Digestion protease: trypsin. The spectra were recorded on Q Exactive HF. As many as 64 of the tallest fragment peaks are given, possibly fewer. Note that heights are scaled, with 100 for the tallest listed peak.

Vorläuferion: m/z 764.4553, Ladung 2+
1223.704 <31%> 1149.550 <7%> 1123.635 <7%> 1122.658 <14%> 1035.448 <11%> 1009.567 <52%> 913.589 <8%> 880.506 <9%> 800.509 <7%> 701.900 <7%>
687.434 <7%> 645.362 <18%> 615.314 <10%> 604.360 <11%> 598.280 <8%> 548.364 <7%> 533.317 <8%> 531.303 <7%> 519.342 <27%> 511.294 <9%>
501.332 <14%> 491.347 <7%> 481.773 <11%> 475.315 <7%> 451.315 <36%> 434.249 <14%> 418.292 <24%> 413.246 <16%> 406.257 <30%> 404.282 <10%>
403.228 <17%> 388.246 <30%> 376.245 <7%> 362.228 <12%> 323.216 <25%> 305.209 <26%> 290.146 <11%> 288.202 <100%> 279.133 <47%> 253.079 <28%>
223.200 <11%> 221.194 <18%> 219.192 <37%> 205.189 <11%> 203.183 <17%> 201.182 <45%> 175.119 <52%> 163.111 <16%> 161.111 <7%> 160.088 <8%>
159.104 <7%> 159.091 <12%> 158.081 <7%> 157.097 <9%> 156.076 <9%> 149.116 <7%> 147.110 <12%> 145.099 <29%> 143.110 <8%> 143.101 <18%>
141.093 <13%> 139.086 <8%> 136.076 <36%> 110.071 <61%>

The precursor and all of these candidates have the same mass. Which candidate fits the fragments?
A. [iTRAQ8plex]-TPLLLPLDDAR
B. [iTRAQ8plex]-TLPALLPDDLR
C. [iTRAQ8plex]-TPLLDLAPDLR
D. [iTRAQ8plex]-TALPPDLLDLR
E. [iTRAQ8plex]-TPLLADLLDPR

The answer is B. Compare the matched b and y ions: 3 for A, 11 for B, 5 for C, 6 for D and 4 for E.

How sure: very strong, 99%
Identified fragments:
y1	175.119
y2	288.202
y3	403.228
b1	406.257
a2	491.347
b2-H2O	501.332
b2	519.342
y5-NH3	598.280
y5	615.314
b4	687.434
b5	800.509
b6	913.589
y9	1009.567
y10	1122.658